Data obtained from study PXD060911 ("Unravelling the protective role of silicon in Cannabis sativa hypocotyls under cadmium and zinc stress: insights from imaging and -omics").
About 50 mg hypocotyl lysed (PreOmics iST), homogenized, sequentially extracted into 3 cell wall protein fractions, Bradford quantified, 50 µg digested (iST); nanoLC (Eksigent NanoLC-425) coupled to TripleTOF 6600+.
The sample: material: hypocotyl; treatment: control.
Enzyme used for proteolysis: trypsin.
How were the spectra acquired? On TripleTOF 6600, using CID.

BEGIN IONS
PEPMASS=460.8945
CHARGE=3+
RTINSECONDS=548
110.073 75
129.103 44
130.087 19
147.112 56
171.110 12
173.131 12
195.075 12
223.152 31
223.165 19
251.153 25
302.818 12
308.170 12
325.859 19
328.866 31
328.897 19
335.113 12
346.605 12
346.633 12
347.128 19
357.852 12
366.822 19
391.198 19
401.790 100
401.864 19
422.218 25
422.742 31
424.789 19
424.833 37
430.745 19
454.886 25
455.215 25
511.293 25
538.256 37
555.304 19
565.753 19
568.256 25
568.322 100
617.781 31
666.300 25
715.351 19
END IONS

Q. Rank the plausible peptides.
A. HITGEQM(ox)GGHAVK, high, 99%

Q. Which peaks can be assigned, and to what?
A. 147.112 (y1), 511.293 (y5), 568.322 (y6), 715.351 (y7), 422.218 (y8^2+), 565.753 (y11^2+), 251.153 (b2), 538.256 (b5), 568.256 (b11^2+), 617.781 (b12^2+), 129.103 (y1-18), 130.087 (y1-17), 223.152 (a2), 454.886 (prec-18^3+), 455.215 (prec-17^3+), 171.110 (int(AV)), 308.170 (int(HAV)), 110.073 (H immonium)

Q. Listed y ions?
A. y1, y5, y6, y7, y8 and y11.